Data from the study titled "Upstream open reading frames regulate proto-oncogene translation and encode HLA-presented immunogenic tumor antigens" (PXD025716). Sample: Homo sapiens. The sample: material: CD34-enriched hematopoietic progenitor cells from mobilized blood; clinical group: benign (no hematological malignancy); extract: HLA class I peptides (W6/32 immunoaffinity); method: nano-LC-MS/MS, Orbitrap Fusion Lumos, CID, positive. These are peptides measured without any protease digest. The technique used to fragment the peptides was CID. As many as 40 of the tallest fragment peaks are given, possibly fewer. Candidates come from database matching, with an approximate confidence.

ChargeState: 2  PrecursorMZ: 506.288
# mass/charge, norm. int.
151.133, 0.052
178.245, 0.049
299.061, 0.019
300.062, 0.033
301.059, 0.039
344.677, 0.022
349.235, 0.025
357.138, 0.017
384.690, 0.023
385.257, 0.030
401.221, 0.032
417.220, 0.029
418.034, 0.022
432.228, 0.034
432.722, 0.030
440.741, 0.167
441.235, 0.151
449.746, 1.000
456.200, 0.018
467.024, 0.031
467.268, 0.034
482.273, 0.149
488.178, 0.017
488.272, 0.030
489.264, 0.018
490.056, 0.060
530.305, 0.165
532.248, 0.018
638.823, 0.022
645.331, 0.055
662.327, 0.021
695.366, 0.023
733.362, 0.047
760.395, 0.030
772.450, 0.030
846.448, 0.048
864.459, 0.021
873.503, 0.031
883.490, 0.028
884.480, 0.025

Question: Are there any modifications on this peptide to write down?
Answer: No, nothing to report.

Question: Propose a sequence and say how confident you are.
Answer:
1. LPRDGQGRL [high, 99%]

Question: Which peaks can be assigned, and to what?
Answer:
449.746  y(8)^2
440.741  b(8)^2
530.305  y(5)
441.235  y(8)-NH3^2
482.273  b(4)
645.331  y(6)
432.228  b(8)-NH3^2
401.221  y(7)^2
349.235  b(3)-H2O

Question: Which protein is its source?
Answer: Signal-induced proliferation-associated protein 1 (SIPA1, Q96FS4), residues 690 to 698.

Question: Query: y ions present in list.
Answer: y5, y6, y7 and y8.

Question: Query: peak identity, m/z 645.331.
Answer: The m/z 645.331 peak is y(6), meaning the last 6 residues (DGQGRL), charge 1+.

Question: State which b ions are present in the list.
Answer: b4 and b8.